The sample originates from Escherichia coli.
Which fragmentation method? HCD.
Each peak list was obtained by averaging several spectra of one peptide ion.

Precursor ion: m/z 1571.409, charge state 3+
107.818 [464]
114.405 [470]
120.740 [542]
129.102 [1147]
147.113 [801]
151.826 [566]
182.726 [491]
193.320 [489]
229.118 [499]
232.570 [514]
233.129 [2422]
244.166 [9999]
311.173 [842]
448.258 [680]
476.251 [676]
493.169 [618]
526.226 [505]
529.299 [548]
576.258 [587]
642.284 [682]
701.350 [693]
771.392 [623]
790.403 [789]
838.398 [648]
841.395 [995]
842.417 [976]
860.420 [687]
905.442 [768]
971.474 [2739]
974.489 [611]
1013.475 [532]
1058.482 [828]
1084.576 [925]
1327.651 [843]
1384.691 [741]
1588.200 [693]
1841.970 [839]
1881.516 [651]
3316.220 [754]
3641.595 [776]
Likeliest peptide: LSN(deam)FSNLDPDM(ox)LNKPFDPNNDYSIPYIWGATAIGVNGDAVDPK
ID confidence: 10%
Lower-ranked matches: LSNFSNLDPDM(ox)LNKPFDPNN(deam)DYSIPYIWGATAIGVNGDAVDPK, probability 10%; LSNFSNLDPDM(ox)LN(deam)KPFDPNNDYSIPYIWGATAIGVNGDAVDPK, probability 10%; LSNFSN(deam)LDPDM(ox)LNKPFDPNNDYSIPYIWGATAIGVNGDAVDPK, probability 10%
Positional isomers that this scan does not fully resolve.
Peak labels for the leading candidate: 129.102 (y1-H2O); 147.113 (y1); 229.118 (LD internal); 244.166 (y2); 529.299 (y5); 701.350 (y7); 842.417 (y17(2+)); 971.474 (y10); 1084.576 (y11); 1327.651 (y14); 1384.691 (y15)